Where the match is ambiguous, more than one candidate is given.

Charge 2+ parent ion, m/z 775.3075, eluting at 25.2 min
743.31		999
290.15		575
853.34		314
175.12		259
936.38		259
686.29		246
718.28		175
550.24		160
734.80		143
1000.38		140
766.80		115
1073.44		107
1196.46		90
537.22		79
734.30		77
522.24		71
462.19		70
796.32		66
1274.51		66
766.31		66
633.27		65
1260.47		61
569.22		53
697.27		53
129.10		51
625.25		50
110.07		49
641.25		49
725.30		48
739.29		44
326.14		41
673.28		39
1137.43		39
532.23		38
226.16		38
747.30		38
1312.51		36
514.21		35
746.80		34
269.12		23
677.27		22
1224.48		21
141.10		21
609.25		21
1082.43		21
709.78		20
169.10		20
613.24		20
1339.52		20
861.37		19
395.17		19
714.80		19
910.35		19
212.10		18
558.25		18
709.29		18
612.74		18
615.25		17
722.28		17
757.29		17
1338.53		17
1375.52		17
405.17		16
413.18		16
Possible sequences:
1) GGPGGSHM(+15.99)GGNYGDDR 0.99
PTMs: oxidation on M8; Theoretical neutral mass: 1548.6012 Da; Precursor error: -0.5 ppm; Cleavages seen: 15 of 15; Protein match: RNA-binding protein FUS (FUS, P35637); Organism: Homo sapiens; Observed mass: 1548.600 Da; Residues the ladder does not order: none
Marked peaks:
* 743.31 = p-CH4SO++
* 290.15 = y2
* 853.34 = y8
* 175.12 = y1
* 936.38 = y9-CH4SO
* 686.29 = y14-CH4SO++
* 718.28 = y14++
* 550.24 = b7
* 1000.38 = y9
* 766.80 = p-NH3++
* 1073.44 = y10-CH4SO
* 1196.46 = b14-CH4SO
* 537.22 = y10-CH4SO++
* 522.24 = a7
* 462.19 = y4
* 796.32 = y7
* 1274.51 = y13-CH4SO
* 766.31 = p-H2O++
* 633.27 = b8-CH4SO
* 1260.47 = b14
* 569.22 = y10++
* 697.27 = b8
* 625.25 = y5
* 110.07 = imm. H
* 641.25 = y12++
* 739.29 = y6
* 326.14 = b5
* 1137.43 = y10
* 532.23 = b7-H2O
* 747.30 = y15++ iso1
* 746.80 = y15++
* 269.12 = b4
* 1224.48 = y11
* 609.25 = y12-CH4SO++
* 709.78 = y14-NH3++
* 613.24 = y11++ iso1
* 1339.52 = y13 iso1
* 395.17 = b6-H2O
* 714.80 = y15-CH4SO++
* 212.10 = b3
* 709.29 = y14-H2O++
* 612.74 = y11++
* 722.28 = y6-NH3
* 1338.53 = y13
* 1375.52 = b15
* 405.17 = y3
* 413.18 = b6

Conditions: The sample material stems from Homo sapiens. Fragmentation was done with HCD.